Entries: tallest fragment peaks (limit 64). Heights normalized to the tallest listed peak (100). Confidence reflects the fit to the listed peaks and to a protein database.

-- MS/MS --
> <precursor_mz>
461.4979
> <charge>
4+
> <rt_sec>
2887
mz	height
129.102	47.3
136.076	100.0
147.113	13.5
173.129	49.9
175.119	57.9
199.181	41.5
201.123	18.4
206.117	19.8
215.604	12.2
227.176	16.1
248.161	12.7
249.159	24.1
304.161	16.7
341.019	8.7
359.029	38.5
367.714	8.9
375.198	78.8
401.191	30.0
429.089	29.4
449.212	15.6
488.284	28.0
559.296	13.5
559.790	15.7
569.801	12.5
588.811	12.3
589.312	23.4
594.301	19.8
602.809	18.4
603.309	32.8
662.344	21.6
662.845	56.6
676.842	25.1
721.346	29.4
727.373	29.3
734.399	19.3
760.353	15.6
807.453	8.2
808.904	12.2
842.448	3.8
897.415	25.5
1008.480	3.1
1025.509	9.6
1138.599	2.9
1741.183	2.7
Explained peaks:
ion	m/z
y(1)+ +R	175.119
y(6)+	760.353
y(7)+ +H	897.415
y(7)++	449.212
y(8)+ +K	1025.509
y(9)+ +L	1138.599
y(9)++	569.801
y(12)++ +DSL	727.373
y(13)++ +Y	808.904
b(2)+ +IL	227.176
y(8)-NH3+	1008.480
b(11)-NH3++	662.344
a(2)+	199.181
immonium Y	136.076
First choice: ILYDSLLKHQEEQAR - 0.98
Modifications: none
Chemical formula: C81H131N23O26
Calculated monoisotopic mass: 1841.9636 Da
Cleavages seen: 7 of 14
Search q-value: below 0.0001
Protein match: Centrosomal protein of 55 kDa (Cep55, Q8BT07)
Protein positions: 333-347

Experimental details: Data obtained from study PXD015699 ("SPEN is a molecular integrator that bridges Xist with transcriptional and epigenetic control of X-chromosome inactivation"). Species: Mus musculus. The sample: material: nuclear extract; extract: GFP-trap immunoprecipitate. Digestion of the proteins employed trypsin. Fragment spectra were generated by HCD and measured on Q Exactive HF-X.